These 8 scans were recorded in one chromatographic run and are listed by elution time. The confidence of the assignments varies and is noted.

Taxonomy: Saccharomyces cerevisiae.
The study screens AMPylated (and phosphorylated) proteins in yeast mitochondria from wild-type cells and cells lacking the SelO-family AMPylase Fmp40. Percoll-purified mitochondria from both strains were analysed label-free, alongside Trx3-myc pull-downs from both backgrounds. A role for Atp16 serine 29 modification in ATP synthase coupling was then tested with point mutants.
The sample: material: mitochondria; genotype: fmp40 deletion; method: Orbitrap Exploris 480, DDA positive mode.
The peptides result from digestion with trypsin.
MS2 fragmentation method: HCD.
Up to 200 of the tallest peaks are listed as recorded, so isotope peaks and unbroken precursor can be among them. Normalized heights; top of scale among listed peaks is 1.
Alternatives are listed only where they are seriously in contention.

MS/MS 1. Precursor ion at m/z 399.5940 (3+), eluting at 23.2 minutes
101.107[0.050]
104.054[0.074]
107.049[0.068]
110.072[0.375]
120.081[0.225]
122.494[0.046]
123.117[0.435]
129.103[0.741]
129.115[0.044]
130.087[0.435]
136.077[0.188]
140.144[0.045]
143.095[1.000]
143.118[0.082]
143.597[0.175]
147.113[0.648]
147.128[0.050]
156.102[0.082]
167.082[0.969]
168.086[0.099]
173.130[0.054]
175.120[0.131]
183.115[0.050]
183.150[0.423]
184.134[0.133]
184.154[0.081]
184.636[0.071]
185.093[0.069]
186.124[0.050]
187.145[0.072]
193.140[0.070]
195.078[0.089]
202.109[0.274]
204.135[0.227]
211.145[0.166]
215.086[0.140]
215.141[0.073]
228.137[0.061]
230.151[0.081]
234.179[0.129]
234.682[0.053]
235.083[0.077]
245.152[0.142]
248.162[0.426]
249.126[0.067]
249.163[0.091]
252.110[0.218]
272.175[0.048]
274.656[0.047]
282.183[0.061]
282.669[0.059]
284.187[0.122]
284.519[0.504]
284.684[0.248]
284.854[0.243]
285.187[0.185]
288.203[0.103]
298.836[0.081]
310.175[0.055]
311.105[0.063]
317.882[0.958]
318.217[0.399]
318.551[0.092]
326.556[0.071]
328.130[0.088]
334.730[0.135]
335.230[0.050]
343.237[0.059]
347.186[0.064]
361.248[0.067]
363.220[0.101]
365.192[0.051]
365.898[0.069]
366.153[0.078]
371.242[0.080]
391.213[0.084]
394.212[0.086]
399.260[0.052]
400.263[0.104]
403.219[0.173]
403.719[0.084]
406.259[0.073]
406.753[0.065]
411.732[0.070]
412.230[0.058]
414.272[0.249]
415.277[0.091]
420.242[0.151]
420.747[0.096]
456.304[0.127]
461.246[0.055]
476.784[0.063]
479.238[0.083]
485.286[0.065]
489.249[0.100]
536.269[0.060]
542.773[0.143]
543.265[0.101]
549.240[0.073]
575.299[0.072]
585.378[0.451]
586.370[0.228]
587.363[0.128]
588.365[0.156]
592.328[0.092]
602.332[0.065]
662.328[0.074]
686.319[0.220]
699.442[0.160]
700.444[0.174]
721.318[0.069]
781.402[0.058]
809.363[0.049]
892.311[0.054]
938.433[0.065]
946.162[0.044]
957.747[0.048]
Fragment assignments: -
Potential peptides: unidentified

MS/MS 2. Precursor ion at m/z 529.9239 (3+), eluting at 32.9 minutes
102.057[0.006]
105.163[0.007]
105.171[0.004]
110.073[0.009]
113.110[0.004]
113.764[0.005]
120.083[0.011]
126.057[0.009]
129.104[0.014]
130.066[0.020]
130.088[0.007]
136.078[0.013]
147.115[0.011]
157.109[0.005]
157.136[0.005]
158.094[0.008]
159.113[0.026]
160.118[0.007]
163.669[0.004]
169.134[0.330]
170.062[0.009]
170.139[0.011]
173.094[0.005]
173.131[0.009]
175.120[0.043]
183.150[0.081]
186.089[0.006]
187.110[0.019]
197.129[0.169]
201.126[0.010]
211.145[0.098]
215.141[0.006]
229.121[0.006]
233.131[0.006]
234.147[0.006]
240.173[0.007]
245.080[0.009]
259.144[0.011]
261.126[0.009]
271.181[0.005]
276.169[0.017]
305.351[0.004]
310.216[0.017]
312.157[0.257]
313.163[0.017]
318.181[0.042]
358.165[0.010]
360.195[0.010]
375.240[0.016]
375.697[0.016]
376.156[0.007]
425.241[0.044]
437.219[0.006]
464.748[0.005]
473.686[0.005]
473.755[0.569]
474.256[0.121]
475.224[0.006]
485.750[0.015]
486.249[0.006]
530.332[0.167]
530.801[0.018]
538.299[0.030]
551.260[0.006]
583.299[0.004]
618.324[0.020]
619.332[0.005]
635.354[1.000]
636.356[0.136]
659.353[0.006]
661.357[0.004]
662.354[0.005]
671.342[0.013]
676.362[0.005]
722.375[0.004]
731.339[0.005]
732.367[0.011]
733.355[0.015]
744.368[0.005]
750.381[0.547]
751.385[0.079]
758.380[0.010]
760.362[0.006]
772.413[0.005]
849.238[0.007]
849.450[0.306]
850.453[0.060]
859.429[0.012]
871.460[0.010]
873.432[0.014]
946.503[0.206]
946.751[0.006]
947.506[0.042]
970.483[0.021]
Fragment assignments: -
Potential peptides: unknown
Part of the spectrum fits: IPVDPYVTR (2+), giving y1 175.120, b2 211.145, y2 276.169, b4 425.241, y4 538.299, y5 635.354, y6 750.381, y7 849.450, y8 946.503

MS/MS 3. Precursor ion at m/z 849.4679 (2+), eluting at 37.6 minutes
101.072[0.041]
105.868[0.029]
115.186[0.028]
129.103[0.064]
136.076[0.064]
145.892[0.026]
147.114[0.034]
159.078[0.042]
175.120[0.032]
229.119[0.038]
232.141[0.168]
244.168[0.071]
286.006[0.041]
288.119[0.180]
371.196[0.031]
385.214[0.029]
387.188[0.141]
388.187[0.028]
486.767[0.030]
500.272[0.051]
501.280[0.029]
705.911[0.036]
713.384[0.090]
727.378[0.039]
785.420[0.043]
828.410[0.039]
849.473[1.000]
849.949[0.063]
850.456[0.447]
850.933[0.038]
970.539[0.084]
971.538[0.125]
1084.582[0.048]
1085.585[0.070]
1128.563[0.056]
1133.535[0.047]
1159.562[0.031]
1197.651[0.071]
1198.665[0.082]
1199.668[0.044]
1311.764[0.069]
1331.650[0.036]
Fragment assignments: -
Potential peptides: no peptide assigned

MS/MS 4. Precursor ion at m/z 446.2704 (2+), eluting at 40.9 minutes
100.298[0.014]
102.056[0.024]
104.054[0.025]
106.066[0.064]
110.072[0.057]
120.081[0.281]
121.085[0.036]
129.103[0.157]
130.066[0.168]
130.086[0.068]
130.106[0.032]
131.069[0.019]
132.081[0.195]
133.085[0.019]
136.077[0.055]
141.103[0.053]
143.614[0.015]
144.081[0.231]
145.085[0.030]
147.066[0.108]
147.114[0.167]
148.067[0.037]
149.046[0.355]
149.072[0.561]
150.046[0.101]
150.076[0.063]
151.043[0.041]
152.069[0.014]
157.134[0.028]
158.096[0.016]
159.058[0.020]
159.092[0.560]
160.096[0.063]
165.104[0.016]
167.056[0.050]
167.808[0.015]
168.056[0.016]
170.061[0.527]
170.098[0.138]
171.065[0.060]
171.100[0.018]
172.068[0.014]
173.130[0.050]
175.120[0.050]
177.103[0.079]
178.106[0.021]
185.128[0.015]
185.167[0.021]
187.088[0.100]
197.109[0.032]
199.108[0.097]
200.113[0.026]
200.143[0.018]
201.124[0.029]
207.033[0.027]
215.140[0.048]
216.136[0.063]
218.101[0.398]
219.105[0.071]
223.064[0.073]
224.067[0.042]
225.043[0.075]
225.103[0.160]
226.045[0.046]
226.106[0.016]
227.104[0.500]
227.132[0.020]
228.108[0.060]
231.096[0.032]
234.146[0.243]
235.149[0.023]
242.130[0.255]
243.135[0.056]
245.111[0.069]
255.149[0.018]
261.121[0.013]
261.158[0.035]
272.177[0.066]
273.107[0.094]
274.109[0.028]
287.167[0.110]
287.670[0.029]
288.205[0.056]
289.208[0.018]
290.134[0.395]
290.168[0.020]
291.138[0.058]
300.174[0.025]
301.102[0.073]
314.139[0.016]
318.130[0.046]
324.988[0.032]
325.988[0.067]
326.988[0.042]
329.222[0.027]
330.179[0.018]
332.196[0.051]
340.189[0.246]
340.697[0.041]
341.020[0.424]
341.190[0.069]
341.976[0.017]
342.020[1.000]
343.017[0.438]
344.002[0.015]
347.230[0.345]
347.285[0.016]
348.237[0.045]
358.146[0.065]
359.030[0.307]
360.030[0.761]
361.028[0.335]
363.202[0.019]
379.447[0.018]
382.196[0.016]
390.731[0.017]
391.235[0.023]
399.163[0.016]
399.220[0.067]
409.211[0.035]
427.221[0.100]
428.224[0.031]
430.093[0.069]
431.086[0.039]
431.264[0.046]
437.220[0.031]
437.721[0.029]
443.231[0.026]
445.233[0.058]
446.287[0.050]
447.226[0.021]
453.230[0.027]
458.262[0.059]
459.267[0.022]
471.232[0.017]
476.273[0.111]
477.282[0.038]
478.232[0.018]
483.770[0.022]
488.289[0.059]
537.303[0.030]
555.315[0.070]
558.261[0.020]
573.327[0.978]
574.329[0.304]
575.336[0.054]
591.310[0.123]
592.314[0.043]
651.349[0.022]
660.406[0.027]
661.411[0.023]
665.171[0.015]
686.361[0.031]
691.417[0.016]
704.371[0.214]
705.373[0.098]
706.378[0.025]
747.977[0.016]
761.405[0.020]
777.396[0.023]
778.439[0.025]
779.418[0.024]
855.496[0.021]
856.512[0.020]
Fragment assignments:
147.114  y1 +K
261.158  y2 +N
332.196  y3 +A
431.264  y4 +V
216.136  y4^2+
691.417  y6 +FI
201.124  b2 +LS
129.103  y1-H2O
130.086  y1-NH3
173.130  a2
120.081  F immonium
121.085  F immonium isotope
130.106  y1-H2O isotope
Potential peptides:
#1 LSFIVANK | moderate, 70%
Probably co-isolated: WMPELSK (2+), giving y2 234.146, b2 318.130, y3 347.230, y4 476.273, y5 573.327, y6 704.371

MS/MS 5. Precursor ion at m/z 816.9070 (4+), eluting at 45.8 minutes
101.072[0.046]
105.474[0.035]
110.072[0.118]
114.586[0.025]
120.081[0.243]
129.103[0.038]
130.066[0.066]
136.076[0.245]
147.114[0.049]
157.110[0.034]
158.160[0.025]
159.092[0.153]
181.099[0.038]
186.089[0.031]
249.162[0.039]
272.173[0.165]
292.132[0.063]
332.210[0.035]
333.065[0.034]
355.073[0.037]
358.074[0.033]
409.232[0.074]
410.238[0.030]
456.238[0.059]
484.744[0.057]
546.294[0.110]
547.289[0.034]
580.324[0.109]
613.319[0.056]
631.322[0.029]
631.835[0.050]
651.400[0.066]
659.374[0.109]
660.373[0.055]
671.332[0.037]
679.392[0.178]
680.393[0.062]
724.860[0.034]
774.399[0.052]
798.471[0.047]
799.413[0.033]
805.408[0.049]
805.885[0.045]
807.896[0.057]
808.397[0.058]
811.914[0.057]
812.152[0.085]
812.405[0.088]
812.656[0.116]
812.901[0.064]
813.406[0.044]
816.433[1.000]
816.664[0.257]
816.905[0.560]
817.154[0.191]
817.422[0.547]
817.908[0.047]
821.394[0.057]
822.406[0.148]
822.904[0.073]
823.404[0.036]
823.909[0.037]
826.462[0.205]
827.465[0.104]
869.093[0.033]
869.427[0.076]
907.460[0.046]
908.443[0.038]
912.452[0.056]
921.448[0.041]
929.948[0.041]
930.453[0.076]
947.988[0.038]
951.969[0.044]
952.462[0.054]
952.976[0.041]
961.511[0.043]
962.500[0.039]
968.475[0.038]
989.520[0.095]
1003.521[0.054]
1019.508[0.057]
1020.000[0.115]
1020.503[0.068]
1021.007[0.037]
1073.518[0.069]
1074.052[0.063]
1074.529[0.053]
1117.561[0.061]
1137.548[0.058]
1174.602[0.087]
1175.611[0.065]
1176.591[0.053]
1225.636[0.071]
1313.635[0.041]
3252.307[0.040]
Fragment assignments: -
Potential peptides: no reliable match

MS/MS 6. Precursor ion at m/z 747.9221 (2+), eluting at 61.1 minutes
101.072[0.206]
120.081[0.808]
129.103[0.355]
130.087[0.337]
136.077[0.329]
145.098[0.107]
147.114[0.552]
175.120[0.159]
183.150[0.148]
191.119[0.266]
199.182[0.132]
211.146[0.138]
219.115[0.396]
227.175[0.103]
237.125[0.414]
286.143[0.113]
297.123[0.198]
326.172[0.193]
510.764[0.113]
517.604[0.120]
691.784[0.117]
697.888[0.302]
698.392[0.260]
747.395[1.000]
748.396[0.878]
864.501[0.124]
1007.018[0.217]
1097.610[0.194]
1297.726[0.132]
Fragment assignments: -
Potential peptides: no peptide assigned

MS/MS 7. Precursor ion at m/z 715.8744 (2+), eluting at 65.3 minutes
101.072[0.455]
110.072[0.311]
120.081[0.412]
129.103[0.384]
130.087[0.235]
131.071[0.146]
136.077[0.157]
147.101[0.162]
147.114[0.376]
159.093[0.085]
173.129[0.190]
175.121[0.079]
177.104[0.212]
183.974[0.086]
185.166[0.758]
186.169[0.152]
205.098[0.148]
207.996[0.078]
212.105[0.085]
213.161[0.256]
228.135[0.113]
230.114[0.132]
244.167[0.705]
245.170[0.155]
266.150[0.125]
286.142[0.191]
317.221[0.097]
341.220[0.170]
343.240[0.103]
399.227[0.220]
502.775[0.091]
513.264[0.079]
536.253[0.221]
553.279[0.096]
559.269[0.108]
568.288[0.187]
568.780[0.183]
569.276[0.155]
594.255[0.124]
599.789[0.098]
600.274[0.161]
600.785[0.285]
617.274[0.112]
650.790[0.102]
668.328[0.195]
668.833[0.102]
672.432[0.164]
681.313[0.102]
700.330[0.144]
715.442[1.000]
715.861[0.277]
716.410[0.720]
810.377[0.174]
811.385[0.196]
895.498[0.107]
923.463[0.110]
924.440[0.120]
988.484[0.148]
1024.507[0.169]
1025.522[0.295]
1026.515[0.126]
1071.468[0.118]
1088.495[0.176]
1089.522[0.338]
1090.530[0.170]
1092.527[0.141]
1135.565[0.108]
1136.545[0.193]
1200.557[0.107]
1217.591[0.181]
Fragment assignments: -
Potential peptides: unknown

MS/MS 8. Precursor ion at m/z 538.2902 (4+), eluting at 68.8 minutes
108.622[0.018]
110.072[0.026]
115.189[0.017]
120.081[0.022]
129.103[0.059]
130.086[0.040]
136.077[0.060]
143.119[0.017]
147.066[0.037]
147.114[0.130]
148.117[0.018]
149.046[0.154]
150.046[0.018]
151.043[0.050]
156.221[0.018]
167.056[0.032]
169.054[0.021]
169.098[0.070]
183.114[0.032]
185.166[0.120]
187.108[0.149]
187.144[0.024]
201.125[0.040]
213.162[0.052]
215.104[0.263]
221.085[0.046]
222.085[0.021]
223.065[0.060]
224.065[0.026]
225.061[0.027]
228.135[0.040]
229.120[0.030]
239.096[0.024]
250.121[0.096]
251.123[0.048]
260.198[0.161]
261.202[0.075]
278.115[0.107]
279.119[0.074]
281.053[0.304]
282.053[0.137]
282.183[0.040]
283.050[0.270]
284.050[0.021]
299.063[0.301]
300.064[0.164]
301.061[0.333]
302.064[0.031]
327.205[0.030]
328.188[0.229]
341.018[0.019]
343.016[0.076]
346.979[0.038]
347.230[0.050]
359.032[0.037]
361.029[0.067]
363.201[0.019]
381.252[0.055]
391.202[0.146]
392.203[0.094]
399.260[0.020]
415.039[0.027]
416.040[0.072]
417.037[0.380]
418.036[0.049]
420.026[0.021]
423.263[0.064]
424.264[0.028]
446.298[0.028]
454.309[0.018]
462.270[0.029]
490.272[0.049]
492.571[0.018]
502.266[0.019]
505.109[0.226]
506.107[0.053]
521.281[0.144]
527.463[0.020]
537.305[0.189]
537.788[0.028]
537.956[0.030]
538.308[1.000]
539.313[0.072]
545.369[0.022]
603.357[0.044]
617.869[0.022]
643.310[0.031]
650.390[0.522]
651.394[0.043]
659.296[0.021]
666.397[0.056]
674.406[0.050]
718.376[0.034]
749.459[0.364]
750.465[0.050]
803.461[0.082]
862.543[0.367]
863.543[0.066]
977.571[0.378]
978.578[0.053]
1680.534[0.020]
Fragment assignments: -
Potential peptides: no confident match